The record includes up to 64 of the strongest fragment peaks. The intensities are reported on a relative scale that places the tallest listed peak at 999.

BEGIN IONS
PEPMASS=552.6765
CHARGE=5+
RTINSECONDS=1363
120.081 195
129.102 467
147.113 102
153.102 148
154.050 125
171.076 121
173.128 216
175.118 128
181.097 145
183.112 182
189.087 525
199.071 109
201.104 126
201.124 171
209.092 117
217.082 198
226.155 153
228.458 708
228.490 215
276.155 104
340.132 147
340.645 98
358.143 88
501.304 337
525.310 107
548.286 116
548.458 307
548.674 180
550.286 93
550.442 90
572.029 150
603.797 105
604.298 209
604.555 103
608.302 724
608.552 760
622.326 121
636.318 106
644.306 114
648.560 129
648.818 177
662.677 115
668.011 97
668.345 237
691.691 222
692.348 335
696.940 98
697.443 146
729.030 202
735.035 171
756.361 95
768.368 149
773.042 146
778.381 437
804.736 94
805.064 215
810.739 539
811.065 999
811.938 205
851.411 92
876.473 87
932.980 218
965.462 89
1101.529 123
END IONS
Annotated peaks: 147.11 = y1 +K | 276.16 = y2 +E | 501.30 = y4 +PK | 932.98 = y16++ | 622.33 = y16+++ | 668.01 = y17+++ +H | 691.69 = y18+++ +A | 778.38 = y20+++ +ME | 810.74 = y21+++ +P | 201.12 = b2 +IS | 129.10 = y1-H2O | 183.11 = b2-H2O | 173.13 = a2 | 340.13 = internal EPM-H2O | 358.14 = internal EPM
Suggested sequence: ISEPMEAHNEGSNLERHQAKPKEK [90%]
Modified residues: none
Calculated mass: 2758.3457 Da
Protein: Zinc finger and SCAN domain-containing protein 26 (ZSCAN26, Q16670)
Protein positions: 205-228
Observed mass: 2758.346 Da

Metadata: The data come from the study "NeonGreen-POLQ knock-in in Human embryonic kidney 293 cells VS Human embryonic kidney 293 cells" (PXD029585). Sample: Homo sapiens. Sample conditions: strain: HEK-293T; material: nuclear extract; extract: mNeonGreen-Trap immunoprecipitation. Proteins were proteolysed with trypsin. The peptide ions were fragmented by HCD; the mass spectrometer was Orbitrap Exploris 480.